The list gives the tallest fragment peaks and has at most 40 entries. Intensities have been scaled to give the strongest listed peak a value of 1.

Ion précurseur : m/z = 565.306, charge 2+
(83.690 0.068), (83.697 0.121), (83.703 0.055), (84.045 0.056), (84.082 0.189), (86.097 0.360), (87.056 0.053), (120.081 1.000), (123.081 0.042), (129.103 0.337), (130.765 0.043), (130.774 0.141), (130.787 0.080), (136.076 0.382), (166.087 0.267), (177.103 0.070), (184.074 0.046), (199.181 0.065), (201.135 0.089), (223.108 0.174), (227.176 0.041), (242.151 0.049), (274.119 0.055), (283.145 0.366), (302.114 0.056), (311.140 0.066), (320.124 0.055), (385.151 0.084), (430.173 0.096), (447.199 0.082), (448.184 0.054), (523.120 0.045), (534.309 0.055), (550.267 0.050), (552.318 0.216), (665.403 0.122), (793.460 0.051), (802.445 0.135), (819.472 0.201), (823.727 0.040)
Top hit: FYKLIQNGF
Assignment confidence: 99%
Alternative assignments: none found
Modified residues: none | Chemical formula: C56H80N12O13 | Calculated mass: 1128.5968 Da | Intensity explained: 73% | Cleavages seen: 6 of 8 | Source protein: Receptor-type tyrosine-protein kinase FLT3 (FLT3, P36888) | Residues: 898-906 | Species: Homo sapiens | Order not fixed by the main ion series: F1-Y2, K3-L4
Fragment ions:
  120.081 F immonium
  136.076 Y immonium
  283.145 a2
  86.097 L/I immonium
  166.087 y1
  552.318 b4
  819.472 y7
  84.082 K-NH3 immonium
  223.108 y2
  802.445 y7-NH3
  665.403 b5
  447.199 y4-H2O
  311.140 b2
  199.181 LI-CO internal
  84.045 Q-NH3 immonium
  534.309 b4-H2O
  320.124 y3-NH3
  448.184 y4-NH3
  87.056 N immonium
  793.460 b6
  242.151 IQ internal
  227.176 LI internal

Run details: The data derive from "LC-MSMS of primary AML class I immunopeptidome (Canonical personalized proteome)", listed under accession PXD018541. The sample was taken from Homo sapiens. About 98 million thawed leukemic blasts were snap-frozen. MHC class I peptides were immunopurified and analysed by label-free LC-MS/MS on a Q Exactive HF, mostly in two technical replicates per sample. Sample conditions: material: leukemic blasts; clinical group: acute myeloid leukemia; extract: MHC class I peptides. Peptides analyzed as is, no protease digest. The measurements were made on Q Exactive HF.